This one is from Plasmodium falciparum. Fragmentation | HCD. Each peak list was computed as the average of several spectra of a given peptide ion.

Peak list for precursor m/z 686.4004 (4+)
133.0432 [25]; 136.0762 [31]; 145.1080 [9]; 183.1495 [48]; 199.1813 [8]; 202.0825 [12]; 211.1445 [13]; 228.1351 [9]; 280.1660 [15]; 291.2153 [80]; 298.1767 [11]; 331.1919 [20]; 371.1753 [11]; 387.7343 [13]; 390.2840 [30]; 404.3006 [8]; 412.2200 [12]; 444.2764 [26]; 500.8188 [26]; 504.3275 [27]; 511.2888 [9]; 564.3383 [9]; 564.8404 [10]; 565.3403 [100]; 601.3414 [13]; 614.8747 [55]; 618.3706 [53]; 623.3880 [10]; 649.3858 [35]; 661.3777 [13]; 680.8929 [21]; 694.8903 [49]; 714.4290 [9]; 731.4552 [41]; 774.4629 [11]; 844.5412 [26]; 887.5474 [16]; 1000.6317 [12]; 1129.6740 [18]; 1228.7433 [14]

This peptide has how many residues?
20 residues long.

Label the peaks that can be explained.
291.22 -> y1+ +K[iTRAQ4plex], 390.28 -> y2+ +V, 504.33 -> y3+ +N, 618.37 -> y4+ +N, 731.46 -> y5+ +L, 844.54 -> y6+ +L, 661.38 -> b3+ +[iTRAQ4plex]-EK[iTRAQ4plex]D, 331.19 -> b3++, 774.46 -> b4+ +I, 387.73 -> b4++, 887.55 -> b5+ +L, 444.28 -> b5++, 1000.63 -> b6+ +L, 500.82 -> b6++, 1129.67 -> b7+ +E, 565.34 -> b7++, 1228.74 -> b8+ +V, 614.87 -> b8++, 694.89 -> b9++ +C[Carbamidomethyl], 601.34 -> y4-NH3+, 714.43 -> y5-NH3+, 183.15 -> int(PI-CO), 202.08 -> int(SN), 211.14 -> int(PI), 228.14 -> int(LN), 280.17 -> int(PIS-H2O), 298.18 -> int(PIS), 371.18 -> int(C[Carbamidomethyl]PI), 412.22 -> int(PISN), 511.29 -> int(PISNV), 133.04 -> Imm-C(cam), 145.11 -> intact tag

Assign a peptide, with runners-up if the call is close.
[iTRAQ4plex]-EK[iTRAQ4plex]DILLEVC[Carbamidomethyl]PISNVLLNNVK[iTRAQ4plex], firm, 99%

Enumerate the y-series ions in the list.
y1, y2, y3, y4, y5 and y6.